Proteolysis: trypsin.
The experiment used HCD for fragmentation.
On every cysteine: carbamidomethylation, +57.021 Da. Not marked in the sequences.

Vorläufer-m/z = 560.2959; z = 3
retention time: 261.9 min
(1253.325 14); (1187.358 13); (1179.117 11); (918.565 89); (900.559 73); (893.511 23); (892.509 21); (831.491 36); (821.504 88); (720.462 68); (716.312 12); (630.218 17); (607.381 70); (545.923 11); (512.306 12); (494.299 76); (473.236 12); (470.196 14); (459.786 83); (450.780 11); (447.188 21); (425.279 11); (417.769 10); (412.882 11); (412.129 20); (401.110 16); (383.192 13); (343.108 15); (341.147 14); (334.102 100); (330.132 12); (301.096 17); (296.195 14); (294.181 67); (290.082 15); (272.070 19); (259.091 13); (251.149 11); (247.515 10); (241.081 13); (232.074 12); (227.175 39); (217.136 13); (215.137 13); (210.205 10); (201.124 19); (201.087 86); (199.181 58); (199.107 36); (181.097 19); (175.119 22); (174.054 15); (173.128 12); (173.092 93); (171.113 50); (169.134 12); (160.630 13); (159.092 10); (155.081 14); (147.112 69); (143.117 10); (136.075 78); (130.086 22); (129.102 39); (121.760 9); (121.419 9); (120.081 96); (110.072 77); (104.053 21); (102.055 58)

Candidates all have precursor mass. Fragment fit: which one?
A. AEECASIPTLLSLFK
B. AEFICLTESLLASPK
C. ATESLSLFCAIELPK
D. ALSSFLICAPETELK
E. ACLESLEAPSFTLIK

Option A.

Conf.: very high, 99%
Peak annotations: imm E = 102.055, imm F = 120.081, y1-H2O+ = 129.102, y1-NH3+ = 130.086, y1+ = 147.112, int(PT-CO) = 171.113, a2+ = 173.092, int(SI-CO) = 173.128, int(PT-H2O) = 181.097, int(PT) = 199.107, int(LL-CO) = 199.181, b2+ = 201.087, int(SI) = 201.124, int(TL) = 215.137, int(LL) = 227.175, int(CA) = 232.074, int(EE-H2O) = 241.081, int(EE) = 259.091, int(EC-H2O) = 272.070, int(EC) = 290.082, y2+ = 294.181, b3+ = 330.132, int(IPTL) = 425.279, y8-H2O++ = 450.780, y8++ = 459.786, y4+ = 494.299, int(PTLLS) = 512.306, y5+ = 607.381, b6-H2O+ = 630.218, y6+ = 720.462, y7+ = 821.504, y8-H2O+ = 900.559, y8+ = 918.565